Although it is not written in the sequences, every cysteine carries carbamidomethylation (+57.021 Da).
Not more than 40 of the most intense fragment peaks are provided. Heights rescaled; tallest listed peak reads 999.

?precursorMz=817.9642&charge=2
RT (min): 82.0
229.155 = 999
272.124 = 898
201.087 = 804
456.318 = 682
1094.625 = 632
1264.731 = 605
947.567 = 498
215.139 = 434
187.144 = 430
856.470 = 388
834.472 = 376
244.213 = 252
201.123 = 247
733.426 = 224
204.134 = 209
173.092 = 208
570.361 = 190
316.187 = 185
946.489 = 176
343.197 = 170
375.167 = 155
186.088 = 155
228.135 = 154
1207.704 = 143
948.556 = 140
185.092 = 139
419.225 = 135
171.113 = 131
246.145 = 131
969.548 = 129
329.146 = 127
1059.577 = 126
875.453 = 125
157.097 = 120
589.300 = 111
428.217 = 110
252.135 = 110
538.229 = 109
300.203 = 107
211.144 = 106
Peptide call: AEAVGLFLTYNPIVK, confident
Modified residues: none | Calculated mass: 1633.9079 Da | Matched intensity: 66% | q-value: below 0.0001 | Protein's organism: Entamoeba histolytica | Stretches of unproven order: A1-E2, F7-L8, P12-K15
Annotated peaks: 456.318 [y4] | 570.361 [y5] | 733.426 [y6] | 834.472 [y7] | 1094.625 [y9] | 1207.704 [y10] | 1264.731 [y11] | 201.087 [b2] | 272.124 [b3] | 428.217 [b5] | 229.155 [y2-NH3] | 173.092 [a2] | 157.097 [int(VG)] | 171.113 [int(AV)] | 187.144 [int(LT-CO)] | 211.144 [int(PI)] | 215.139 [int(LT)] | 228.135 [int(AVG)] | 375.167 [int(YNP)]

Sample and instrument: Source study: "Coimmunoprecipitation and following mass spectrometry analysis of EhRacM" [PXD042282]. The sample was taken from Entamoeba histolytica HM-1:IMSS. For digestion, trypsin was used. Data acquired on Orbitrap Fusion Lumos.